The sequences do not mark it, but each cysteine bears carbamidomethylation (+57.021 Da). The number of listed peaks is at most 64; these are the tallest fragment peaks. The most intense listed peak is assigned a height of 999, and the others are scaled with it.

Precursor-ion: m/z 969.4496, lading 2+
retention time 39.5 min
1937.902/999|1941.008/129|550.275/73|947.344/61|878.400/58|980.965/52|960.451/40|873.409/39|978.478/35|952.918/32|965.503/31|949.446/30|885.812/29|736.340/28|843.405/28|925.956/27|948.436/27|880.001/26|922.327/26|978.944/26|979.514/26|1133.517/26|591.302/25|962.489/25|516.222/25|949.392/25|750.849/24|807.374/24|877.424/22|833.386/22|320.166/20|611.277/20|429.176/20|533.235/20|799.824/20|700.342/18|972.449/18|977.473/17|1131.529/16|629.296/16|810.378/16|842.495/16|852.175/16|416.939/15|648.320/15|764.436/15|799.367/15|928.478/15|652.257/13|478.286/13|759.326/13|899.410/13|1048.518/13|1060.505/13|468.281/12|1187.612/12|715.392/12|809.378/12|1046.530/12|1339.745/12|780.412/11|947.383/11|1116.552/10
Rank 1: SPFNSLDEAVAAGEGGFNR 90%
Molecular formula: C83H124N24O30
Theoretical neutral mass: 1936.8915 Da
Bond coverage: 8 of 18
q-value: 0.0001
From protein: DUF2336 domain-containing protein (CCNA_00997, A0A0H3C584)
Protein positions: 258-276
Taxon: Caulobacter vibrioides
Measured neutral mass: 1936.885 Da
Fragment matches: 429.176 b4-NH3; 533.235 b5; 550.275 y5; 629.296 b6-NH3; 736.340 y7; 807.374 y8; 877.424 y17++; 878.400 y9; 960.451 precursor-H2O++; 977.473 y10; 1048.518 y11; 1060.505 b10; 1131.529 b11; 1937.902 precursor

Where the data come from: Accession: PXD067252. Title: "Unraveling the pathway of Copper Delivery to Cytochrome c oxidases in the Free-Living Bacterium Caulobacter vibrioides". Organism(s): Caulobacter vibrioides NA1000. Sample details: strain: NA1000; material: whole cells. Digestion was done with trypsin. Acquisition instrument: timsTOF Pro.